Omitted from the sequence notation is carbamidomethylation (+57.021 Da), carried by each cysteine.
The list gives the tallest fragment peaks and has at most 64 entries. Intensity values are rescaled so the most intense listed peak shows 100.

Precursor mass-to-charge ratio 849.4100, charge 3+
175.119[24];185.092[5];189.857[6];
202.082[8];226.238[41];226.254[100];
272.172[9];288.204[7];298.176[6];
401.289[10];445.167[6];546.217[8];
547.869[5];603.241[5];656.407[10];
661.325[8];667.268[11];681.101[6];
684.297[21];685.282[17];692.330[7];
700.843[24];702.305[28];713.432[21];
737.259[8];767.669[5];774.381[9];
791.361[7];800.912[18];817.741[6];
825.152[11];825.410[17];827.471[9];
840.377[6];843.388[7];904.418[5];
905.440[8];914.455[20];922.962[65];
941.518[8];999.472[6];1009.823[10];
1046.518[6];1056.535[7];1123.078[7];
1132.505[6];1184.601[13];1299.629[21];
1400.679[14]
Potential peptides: {"NSDQTGVPSLFTN[Deamidated]GADNNGPSALLR": "99%"}
Mods: deamidation on N13
Formula: C106H168N32O41
Calculated monoisotopic mass: 2545.2045 Da
Backbone bonds with an ion: 17 of 24
Precursor neutral mass: 2545.208 Da
Order not fixed by the main ion series: N1-S2, D3-Q4, P8-L10, G14-A15, P20-A22
Ions assigned:
y1: 175.119
PS internal: 185.092
b2: 202.082
y2: 288.204
PSL internal: 298.176
y3: 401.289
b4: 445.167
b5: 546.217
b6: 603.241
y6: 656.407
b7-18: 684.297
b7-17: 685.282
y14-17(2+): 692.330
y14(2+): 700.843
b7: 702.305
y7: 713.432
y15(2+): 774.381
y8: 827.471
y18-17(2+): 914.455
y18(2+): 922.962
y9: 941.518
b10: 999.472
y10: 1056.535
y12: 1184.601
y13: 1299.629
y14: 1400.679

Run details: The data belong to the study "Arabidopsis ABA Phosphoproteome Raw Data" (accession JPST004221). Species sampled: Arabidopsis thaliana. Sample details: strain: Col-0; genotype: wild type; material: shoot; treatment: abscisic acid (ABA); dose: 50 µM; time: 90 min; extract: phosphopeptide enrichment (HAMMOC). Proteolysis: trypsin. Instrument: Q Exactive (fragmentation by HCD).